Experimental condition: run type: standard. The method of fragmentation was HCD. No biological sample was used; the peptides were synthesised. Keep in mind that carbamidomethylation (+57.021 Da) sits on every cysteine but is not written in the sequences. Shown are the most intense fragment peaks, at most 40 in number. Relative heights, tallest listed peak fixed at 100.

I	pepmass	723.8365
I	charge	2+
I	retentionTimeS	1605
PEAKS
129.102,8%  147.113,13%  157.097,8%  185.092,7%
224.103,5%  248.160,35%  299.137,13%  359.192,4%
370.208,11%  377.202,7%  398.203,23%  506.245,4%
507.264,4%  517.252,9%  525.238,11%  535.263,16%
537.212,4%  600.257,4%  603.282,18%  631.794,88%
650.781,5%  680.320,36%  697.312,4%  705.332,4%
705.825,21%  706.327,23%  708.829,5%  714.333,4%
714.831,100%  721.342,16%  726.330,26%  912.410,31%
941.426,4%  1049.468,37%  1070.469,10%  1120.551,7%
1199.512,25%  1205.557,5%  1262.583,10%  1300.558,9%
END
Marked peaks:
147.113  y1
248.160  y2
377.202  y3
506.245  y4
726.330  y6
912.410  y7
1049.468  y8
525.238  y8^2
1205.557  y10
603.282  y10^2
1262.583  y11
631.794  y11^2
680.320  y12^2
185.092  b2
299.137  b4
398.203  b5
535.263  b6
721.342  b7
941.426  b9
1070.469  b10
1199.512  b11
600.257  b11^2
1300.558  b12
650.781  b12^2
129.102  y1-18
359.192  y3-18
224.103  b3-18
517.252  b6-18
157.097  a2
370.208  a5
507.264  a6
714.831  parent-18^2
ID: SPGGVHWGYEETK (confidence 0.99)
PTMs: none
Explained intensity: 89%
Backbone bonds with an ion: 11 of 12
Neutral mass: 1445.658 Da
Order not shown by the fragments: G8-Y9